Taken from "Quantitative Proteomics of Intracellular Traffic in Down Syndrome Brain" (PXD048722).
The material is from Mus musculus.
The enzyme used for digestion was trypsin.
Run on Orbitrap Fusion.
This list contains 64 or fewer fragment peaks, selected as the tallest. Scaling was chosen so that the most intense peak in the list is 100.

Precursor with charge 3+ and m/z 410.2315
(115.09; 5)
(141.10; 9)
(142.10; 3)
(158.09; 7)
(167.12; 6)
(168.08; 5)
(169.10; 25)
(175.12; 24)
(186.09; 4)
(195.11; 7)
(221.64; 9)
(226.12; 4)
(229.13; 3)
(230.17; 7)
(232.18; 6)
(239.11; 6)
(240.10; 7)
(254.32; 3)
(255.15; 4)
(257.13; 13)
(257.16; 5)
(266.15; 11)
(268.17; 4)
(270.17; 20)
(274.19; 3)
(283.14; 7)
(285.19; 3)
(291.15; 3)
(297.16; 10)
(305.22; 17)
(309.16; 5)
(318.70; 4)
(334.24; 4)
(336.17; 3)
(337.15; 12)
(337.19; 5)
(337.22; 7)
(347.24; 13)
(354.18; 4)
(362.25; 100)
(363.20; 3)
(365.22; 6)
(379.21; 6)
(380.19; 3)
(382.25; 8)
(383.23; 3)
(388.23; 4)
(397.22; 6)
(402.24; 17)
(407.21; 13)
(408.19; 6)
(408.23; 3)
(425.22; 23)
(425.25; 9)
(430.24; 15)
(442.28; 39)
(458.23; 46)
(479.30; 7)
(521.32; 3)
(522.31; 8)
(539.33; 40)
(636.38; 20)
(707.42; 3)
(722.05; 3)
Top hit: QGAPAPAPPPAVR (high, 99%)
Modifications: none
Theoretical neutral mass: 1227.6724 Da
Precursor mass error: +0.2 ppm
Explained intensity: 56%
Precursor neutral mass: 1227.673 Da
Stretches of unproven order: Q1-G2, P10-A11
Marked peaks:
- y1, 175.12
- y2, 274.19
- y4, 442.28
- y4^2, 221.64
- y5, 539.33
- y5^2, 270.17
- y6, 636.38
- y6^2, 318.70
- y7, 707.42
- y11^2, 522.31
- b2, 186.09
- b3, 257.13
- b4, 354.18
- b5, 425.22
- y2-NH3, 257.16
- y4-NH3, 425.25
- b2-H2O, 168.08
- b3-H2O, 239.11
- b3-NH3, 240.10
- b4-H2O, 336.17
- b4-NH3, 337.15
- b5-H2O, 407.21
- b5-NH3, 408.19
- a2, 158.09
- a3, 229.13
- a5, 397.22
- int AP-CO, 141.10
- int PP-CO, 167.12
- int AP, 169.10
- int PP, 195.11
- int GAP, 226.12
- int PAP, 266.15
- int PAV, 268.17
- int GAPA, 297.16
- int APAP, 337.19
- int PAPP, 363.20
- int PPAV, 365.22